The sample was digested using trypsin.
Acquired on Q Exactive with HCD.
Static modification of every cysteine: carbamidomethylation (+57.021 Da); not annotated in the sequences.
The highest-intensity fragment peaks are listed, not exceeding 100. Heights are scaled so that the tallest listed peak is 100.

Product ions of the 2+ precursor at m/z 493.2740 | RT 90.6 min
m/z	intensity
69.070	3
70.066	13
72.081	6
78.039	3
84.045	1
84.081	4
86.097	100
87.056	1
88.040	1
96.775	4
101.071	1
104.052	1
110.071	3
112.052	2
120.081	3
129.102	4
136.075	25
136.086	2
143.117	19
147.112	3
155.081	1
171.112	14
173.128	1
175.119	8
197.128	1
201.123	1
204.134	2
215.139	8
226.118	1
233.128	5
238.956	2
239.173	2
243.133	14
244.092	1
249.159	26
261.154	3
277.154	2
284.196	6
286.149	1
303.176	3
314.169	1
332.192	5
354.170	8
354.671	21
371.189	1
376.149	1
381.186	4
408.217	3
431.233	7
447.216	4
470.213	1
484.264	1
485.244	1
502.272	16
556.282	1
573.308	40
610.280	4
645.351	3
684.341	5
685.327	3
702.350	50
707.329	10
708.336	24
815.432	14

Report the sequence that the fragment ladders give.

The precursor, m/z 493.2740 with charge state 2+, has neutral mass 984.533 Da.

Beginning at water plus a proton (19.018), read the y ions from the C-terminus:
y1 175.119: +156.101 = R
y2 303.176: +128.057 = Q
y3 431.233: +128.057 = Q
y4 502.272: +71.039 = A
y5 573.308: +71.036 = A
y6 702.350: +129.042 = E
y7 815.432: +113.082 = L/I
Whole peptide (MH+) minus the last y ion: 170.11 = maybe A + V, or G + L/I; order not shown

From the N-terminus, the b series, with one proton (1.007) as its origin:
b2 171.112: +170.105 = maybe A + V, or G + L/I; order not shown
b3 284.196: +113.084 = L/I

That gives [170.105]LEAAQQR; these steps do not settle the rest. Leu and Ile weigh the same, so both are written L.

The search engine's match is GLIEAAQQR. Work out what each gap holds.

GL accounts for the 170.105 gap (calc. 170.106).
Calculated mass 984.535 Da; observed 984.533 Da.

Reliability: 99%
Peak assignments: 84.045 -> immonium E-H2O | 86.097 -> immonium L/I | 101.071 -> immonium Q | 143.117 -> a2 | 171.112 -> b2 | 175.119 -> y1 | 215.139 -> internal-IE-CO | 243.133 -> internal-IE | 284.196 -> b3 | 286.149 -> y2-NH3 | 303.176 -> y2 | 314.169 -> internal-IEA | 408.217 -> y7 2+ | 431.233 -> y3 | 484.264 -> precursor-H2O 2+ | 485.244 -> y4-NH3 | 502.272 -> y4 | 556.282 -> y5-NH3 | 573.308 -> y5 | 684.341 -> y6-H2O | 685.327 -> y6-NH3 | 702.350 -> y6 | 815.432 -> y7